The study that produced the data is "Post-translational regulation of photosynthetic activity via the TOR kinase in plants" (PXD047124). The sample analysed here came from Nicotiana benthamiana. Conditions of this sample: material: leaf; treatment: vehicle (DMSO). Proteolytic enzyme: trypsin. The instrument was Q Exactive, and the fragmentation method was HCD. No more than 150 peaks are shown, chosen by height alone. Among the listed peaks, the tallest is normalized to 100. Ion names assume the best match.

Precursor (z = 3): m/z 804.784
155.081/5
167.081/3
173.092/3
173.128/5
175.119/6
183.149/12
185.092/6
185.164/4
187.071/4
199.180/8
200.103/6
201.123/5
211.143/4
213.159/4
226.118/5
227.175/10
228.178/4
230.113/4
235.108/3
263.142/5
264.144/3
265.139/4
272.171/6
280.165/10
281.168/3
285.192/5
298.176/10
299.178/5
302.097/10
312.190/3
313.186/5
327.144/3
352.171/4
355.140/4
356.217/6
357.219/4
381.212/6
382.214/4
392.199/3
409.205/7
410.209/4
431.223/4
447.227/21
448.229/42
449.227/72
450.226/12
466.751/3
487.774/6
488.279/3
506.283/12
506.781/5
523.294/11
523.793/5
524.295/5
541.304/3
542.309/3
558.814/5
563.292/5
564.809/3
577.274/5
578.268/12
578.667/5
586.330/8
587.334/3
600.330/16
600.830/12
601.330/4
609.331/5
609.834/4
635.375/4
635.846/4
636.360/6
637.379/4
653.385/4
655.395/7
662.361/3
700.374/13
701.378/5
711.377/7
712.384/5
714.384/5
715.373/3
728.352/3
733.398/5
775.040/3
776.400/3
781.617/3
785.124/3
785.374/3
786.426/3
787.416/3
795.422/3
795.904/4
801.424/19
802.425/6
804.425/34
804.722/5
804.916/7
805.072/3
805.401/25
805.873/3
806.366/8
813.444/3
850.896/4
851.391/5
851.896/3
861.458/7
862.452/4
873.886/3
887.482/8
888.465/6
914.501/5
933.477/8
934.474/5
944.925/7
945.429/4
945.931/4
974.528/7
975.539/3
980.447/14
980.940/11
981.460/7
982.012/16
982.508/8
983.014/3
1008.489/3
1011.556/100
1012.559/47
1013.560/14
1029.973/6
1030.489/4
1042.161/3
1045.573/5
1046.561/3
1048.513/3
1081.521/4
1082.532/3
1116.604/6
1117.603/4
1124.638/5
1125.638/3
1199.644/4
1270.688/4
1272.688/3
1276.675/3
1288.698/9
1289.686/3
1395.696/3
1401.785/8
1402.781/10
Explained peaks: 175.119 = y1; 200.103 = b3; 263.142 = y5-NH3²⁺; 272.171 = y2; 280.165 = int(LPS-H2O); 281.168 = int(LPS-H2O)+i; 285.192 = a4; 298.176 = int(LPS); 312.190 = int(PIT); 313.186 = b4; 487.774 = b10²⁺; 488.279 = b10²⁺+i; 506.283 = y10²⁺; 506.781 = y10²⁺+i; 523.294 = b11²⁺; 523.793 = b11²⁺+i; 524.295 = b11²⁺+2i; 542.309 = y5; 558.814 = b12²⁺; 600.330 = b13-H2O²⁺; 600.830 = b13-H2O²⁺+i; 601.330 = b13-H2O²⁺+2i; 609.331 = b13²⁺; 609.834 = b13²⁺+i; 635.846 = b14-H2O²⁺; 662.361 = int(PSHVQL); 700.374 = y7; 701.378 = y7+i; 733.398 = b8; 801.424 = y8; 802.425 = y8+i; 861.458 = b9; 914.501 = y9; 974.528 = b10; 975.539 = b10+i; 1011.556 = y10; 1012.559 = y10+i; 1013.560 = y10+2i; 1045.573 = b11; 1116.604 = b12; 1117.603 = b12+i; 1124.638 = y11; 1125.638 = y11+i; 1199.644 = b13-H2O; 1270.688 = b14-H2O; 1288.698 = b14; 1401.785 = b15; 1402.781 = b15+i
Best hit: AGALPSHVQLAATALPITGTQAAPR
ID confidence: 0.99
Also possible: n/a
PTMs: none
Monoisotopic mass: 2411.3285 Da
Explained intensity: 40%
Bonds covered: 16 of 24
Order not fixed by the main ion series: A1-A3, P5-V8, G19-T20, Q21-A23